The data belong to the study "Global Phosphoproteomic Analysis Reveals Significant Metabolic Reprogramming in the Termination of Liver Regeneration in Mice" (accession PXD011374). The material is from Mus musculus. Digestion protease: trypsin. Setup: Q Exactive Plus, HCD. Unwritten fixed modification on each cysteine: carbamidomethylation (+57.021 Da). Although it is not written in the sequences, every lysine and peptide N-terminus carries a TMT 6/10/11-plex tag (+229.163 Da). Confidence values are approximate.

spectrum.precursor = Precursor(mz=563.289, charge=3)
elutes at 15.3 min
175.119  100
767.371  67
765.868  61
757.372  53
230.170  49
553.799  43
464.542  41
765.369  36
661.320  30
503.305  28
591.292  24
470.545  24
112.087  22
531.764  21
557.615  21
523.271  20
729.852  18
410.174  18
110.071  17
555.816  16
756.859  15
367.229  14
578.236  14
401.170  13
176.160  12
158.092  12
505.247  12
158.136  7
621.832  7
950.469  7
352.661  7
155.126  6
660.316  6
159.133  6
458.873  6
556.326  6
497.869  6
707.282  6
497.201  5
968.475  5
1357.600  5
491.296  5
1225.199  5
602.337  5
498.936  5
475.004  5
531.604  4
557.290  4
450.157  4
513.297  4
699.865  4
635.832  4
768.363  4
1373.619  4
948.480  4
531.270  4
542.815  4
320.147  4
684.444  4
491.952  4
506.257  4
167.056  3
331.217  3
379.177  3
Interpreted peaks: 175.119 y1, 578.236 y4, 707.282 y5, 661.320 y8^2, 367.229 b1, 491.296 b4^2, 555.816 b5^2, 635.832 b6^2, 699.865 b7^2, 757.372 b8^2, 158.092 y1-NH3, 557.290 p-H2O^3, 557.615 p-NH3^3, 110.071 immonium H, 112.087 immonium R-NH3, 230.170 tag ion
Proposed peptide: HQKEECQDR [99%]
PTMs: only the fixed ones; Explained intensity: 38%; Bond coverage: 6 of 8; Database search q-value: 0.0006; Organism: Mus musculus